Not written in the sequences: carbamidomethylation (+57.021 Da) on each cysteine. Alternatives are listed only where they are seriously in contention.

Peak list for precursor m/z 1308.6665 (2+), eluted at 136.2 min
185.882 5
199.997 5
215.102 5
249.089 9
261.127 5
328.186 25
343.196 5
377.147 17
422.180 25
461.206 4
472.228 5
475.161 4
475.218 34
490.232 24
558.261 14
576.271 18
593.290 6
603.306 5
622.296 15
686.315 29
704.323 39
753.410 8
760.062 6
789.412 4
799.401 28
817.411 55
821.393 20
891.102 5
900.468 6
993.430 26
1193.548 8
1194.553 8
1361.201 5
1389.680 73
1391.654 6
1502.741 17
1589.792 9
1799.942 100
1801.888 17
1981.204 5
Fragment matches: 215.102 b2, 249.089 M[+15.9949]T internal, 261.127 LM[+15.9949] internal, 328.186 b3, 343.196 TQI internal, 377.147 M[+15.9949]TQ internal, 422.180 y3, 475.218 b4, 490.232 LM[+15.9949]TQ internal, 558.261 b5-H2O, 576.271 b5, 622.296 y5, 686.315 b6-H2O, 704.323 b6, 753.410 b7-CH4SO, 789.412 a7, 799.401 b7-H2O, 817.411 b7, 821.393 y7, 900.468 y17^2, 993.430 y9, 1193.548 y11, 1194.553 y11 M+1, 1389.680 y13, 1502.741 y14, 1589.792 y15, 1799.942 y17
Assignment: DVLM[+15.9949]TQIPLSLPVSLGDQASISCR, 0.99
Chemical formula: C111H190N30O38S2
Monoisotopic mass: 2615.3299 Da
Precursor error: -4.4 ppm
Explained intensity: 89%
Backbone bonds with an ion: 14 of 23
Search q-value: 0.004
Source protein: Light chain kappa (Igk, A0A125T906)
Specificity: one end was not made by the enzyme
Order not shown by the fragments: D1-V2, P8-L9, P12-V13, S14-L15, G16-D17, Q18-A19, S20-I21, S22-R24

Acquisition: organism=Mus musculus. Experimental condition: strain: E14 embryonic stem cells; material: nuclear extract; genotype: endogenous N-terminal FLAG-HA-tagged Kat6b; treatment: FLAG affinity purification, bait KAT6B; extract: anti-FLAG pull-down eluate, in-gel trypsin digest. enzyme=trypsin. How were the spectra acquired? On Orbitrap Fusion Lumos, using HCD.